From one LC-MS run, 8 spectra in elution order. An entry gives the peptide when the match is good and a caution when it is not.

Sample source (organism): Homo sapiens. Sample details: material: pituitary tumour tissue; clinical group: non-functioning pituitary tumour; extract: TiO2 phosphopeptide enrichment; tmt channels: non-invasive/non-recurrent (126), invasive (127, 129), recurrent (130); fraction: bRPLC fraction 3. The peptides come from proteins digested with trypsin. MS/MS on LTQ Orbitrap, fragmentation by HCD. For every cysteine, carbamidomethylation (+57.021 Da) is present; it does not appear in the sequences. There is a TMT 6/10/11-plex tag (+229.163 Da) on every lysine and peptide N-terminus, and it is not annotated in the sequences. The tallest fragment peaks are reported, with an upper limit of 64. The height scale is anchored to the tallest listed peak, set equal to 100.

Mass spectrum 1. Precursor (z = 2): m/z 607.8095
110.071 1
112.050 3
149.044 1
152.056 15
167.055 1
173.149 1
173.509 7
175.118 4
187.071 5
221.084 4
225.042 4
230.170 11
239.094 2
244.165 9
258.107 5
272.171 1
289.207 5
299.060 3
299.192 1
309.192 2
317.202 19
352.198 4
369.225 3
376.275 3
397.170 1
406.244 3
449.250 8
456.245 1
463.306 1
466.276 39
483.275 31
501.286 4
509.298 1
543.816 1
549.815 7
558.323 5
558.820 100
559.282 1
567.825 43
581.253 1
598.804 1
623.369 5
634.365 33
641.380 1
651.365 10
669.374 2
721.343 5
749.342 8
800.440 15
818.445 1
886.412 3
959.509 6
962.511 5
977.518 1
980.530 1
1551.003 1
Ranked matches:
1. SPS[+79.9663]PAPPPR (likely)
2. S[+79.9663]PSPAPPPR (unlikely)
The site of the modification is ambiguous.
Fragment assignments for the first candidate:
175.118 y_1
230.170 cleaved tag
272.171 y_2
289.207 a_1
317.202 b_1
352.198 y_3-17
369.225 y_3
449.250 y_4-17
466.276 y_4
483.275 b_3-98
558.820 precursor-98^2+
581.253 b_3
598.804 precursor-18^2+
634.365 y_6
651.365 b_5-98
721.343 a_5
749.342 b_5
800.440 y_8-98

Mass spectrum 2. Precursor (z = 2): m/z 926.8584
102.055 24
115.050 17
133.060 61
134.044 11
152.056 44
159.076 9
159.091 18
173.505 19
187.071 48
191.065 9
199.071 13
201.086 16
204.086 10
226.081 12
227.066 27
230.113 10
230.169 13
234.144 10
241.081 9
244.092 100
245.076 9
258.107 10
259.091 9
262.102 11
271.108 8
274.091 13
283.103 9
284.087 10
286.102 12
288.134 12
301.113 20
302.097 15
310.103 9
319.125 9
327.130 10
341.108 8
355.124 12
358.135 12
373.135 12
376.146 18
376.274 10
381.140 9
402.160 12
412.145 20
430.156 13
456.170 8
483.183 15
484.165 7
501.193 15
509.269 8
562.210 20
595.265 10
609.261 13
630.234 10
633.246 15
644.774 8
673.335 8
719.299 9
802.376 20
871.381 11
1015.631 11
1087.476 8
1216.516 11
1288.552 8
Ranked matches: unidentified

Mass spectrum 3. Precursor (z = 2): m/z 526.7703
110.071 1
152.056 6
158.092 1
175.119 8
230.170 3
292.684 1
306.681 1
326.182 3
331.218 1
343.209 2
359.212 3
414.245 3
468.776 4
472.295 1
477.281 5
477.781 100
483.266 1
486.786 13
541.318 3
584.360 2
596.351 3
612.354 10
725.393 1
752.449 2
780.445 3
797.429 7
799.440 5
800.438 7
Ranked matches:
1. ELS[+79.9663]APAR (probable)
Mods: phosphorylation on S3; Intensity explained: 73%; Bonds covered: 5 of 6; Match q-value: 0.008
Fragment assignments:
158.092 y_1-17
175.119 y_1
230.170 cleaved tag
326.182 y_3-17
331.218 a_1
343.209 y_3
359.212 b_1
414.245 y_4
472.295 b_2
477.781 precursor-98^2+
483.266 y_5-98
541.318 b_3-98
596.351 y_6-98
612.354 b_4-98
780.445 b_6-98

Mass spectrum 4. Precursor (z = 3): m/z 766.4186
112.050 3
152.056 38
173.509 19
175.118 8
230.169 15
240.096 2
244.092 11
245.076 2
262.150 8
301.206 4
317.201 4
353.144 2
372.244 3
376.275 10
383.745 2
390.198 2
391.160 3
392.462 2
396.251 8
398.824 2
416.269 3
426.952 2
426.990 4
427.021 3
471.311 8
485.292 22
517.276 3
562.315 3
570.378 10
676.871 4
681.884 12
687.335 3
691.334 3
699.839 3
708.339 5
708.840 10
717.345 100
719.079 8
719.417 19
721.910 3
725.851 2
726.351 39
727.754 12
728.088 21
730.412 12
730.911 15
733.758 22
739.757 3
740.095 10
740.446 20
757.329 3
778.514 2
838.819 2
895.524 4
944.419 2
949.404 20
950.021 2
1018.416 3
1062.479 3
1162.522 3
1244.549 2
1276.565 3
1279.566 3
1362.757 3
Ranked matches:
1. AAVVTS[+79.9663]PPPTTAPHKER (probable)
2. AAVVT[+79.9663]SPPPTTAPHKER (unlikely)
The site of the modification is ambiguous.
Mods: phosphorylation on S6; Intensity explained: 23%; Bonds covered: 8 of 16
Fragment assignments for the first candidate:
175.118 y_1
230.169 cleaved tag
301.206 b_1
372.244 b_2
471.311 b_3
570.378 b_4
681.884 y_10^2+
730.412 y_11^2+
730.911 y_11^2+ isotope
733.758 precursor-98^3+
740.446 b_6-98
895.524 y_5
1362.757 y_10

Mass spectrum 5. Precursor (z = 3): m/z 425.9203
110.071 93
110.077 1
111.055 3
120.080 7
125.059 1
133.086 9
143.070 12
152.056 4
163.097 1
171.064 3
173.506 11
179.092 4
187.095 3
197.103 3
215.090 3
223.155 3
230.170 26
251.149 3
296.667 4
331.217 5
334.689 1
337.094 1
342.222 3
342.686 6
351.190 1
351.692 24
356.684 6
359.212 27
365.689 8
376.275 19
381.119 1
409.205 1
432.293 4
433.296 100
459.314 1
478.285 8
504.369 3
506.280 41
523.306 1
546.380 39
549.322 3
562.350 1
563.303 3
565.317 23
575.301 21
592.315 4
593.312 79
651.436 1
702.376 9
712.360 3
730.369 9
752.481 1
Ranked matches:
1. EFSHLGK (probable)
Mods: only the fixed ones; Intensity explained: 81%; Bonds covered: 6 of 6; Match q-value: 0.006
Fragment assignments:
110.071 H immonium
120.080 F immonium
223.155 HL-28 internal
230.170 cleaved tag
251.149 HL internal
331.217 a_1
342.222 y_4^2+
356.684 b_4-18^2+
359.212 b_1
365.689 b_4^2+
376.275 y_1
433.296 y_2
478.285 a_2
506.280 b_2
546.380 y_3
565.317 a_3
575.301 b_3-18
593.312 b_3
702.376 a_4
712.360 b_4-18
730.369 b_4

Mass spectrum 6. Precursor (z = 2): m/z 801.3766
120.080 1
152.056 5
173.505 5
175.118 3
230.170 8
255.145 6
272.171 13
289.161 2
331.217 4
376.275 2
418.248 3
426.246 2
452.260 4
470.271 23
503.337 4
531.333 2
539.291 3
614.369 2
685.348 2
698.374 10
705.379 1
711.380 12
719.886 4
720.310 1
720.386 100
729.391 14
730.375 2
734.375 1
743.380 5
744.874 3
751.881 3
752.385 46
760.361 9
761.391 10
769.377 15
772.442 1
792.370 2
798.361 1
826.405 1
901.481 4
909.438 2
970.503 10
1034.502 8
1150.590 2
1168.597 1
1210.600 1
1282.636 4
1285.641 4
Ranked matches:
1. TSLM[+15.9949]SAES[+79.9663]PTPR (probable)
Mods: oxidation on M4 and phosphorylation on S8; Intensity explained: 41%; Bonds covered: 6 of 11; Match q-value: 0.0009
Fragment assignments:
175.118 y_1
230.170 cleaved tag
255.145 y_2-17
272.171 y_2
331.217 b_1
418.248 b_2
452.260 y_4-18
470.271 y_4
503.337 a_3
531.333 b_3
539.291 y_5-98
614.369 b_4-64
752.385 precursor-98^2+
769.377 precursor-64^2+
772.442 b_6-64
792.370 precursor-18^2+
826.405 y_8-98
901.481 b_7-64
1034.502 b_8-98

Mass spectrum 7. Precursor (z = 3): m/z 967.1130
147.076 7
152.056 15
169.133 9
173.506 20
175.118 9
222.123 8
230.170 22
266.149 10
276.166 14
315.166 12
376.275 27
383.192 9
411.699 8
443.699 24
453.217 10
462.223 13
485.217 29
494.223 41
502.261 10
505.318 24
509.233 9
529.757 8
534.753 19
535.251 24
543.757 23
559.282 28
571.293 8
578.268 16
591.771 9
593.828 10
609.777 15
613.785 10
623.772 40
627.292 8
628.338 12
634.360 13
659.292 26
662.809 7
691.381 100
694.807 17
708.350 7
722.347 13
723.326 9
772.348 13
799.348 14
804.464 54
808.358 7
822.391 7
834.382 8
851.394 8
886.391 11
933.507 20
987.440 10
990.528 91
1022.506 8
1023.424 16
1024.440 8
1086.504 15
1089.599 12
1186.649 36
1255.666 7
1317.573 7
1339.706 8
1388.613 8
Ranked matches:
1. EM[+15.9949]EHNTVCAAGTS[+79.9663]PVGEIGEEK (confident)
Mods: oxidation on M2 and phosphorylation on S13; Intensity explained: 72%; Bonds covered: 17 of 21
Fragment assignments:
230.170 cleaved tag
315.166 NTV internal
376.275 y_1
383.192 PVGE internal
443.699 b_5^2+
485.217 b_6-18^2+
494.223 b_6^2+
505.318 y_2
534.753 b_7-18^2+
535.251 b_7-18^2+ isotope
543.757 b_7^2+
571.293 b_3-64
593.828 y_9^2+
623.772 b_8^2+
628.338 y_10-98^2+
634.360 y_3
659.292 b_9^2+
691.381 y_4
694.807 b_10^2+
708.350 b_4-64
723.326 b_11^2+
772.348 b_4
804.464 y_5
808.358 b_13-98^2+
822.391 b_5-64
886.391 b_5
933.507 y_6
987.440 b_6
990.528 y_7
1022.506 b_7-64
1086.504 b_7
1089.599 y_8
1186.649 y_9
1255.666 y_10-98
1317.573 b_9
1388.613 b_10

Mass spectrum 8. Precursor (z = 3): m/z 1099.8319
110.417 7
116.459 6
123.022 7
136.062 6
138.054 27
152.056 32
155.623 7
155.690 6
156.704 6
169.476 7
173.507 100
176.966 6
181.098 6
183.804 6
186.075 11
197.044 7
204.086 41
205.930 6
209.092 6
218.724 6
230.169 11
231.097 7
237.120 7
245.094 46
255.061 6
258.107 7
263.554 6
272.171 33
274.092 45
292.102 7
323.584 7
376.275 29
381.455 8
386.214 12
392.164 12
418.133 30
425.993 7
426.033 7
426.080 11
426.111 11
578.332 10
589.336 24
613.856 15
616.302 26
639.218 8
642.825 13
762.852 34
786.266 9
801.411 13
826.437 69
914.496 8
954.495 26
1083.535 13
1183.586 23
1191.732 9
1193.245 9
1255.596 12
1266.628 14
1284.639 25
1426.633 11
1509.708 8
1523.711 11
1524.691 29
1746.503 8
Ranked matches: no reliable match